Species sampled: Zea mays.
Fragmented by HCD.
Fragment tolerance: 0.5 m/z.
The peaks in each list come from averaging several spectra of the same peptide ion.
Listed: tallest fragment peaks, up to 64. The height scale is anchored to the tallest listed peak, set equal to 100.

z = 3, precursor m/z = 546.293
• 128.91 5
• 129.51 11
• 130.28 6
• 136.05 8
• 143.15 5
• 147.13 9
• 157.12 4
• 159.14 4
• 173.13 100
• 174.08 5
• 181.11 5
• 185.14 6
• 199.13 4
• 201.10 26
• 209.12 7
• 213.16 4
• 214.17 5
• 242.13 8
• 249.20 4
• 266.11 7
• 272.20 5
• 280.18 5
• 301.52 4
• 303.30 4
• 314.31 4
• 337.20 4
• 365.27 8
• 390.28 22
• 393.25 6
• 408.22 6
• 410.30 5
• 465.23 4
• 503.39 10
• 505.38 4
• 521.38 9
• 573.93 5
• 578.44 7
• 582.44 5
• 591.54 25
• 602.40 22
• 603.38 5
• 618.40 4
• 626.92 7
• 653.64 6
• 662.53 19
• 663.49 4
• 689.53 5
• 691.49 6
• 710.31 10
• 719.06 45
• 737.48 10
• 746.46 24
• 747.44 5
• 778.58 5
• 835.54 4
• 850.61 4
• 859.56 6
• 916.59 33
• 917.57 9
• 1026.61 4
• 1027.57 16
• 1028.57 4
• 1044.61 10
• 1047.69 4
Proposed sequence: SLLAAHQGLGSPDSGVK, probability 99%
Calculated mass: 1635.8580 Da | Bonds covered: 14 of 16
Interpreted peaks:
147.13,y1
173.13,a2
201.10,b2
303.30,y3
314.31,b3
390.28,y4
505.38,y5
591.54,y12++
602.40,y6
603.38,y6 iso1
626.92,y13++
662.53,y14++
689.53,y7
719.06,y15++
746.46,y8
747.44,y8 iso1
778.58,b8
859.56,y9
916.59,y10
917.57,y10 iso1
1026.61,y11-H2O
1027.57,y11-NH3
1028.57,y11-NH3 iso1
1044.61,y11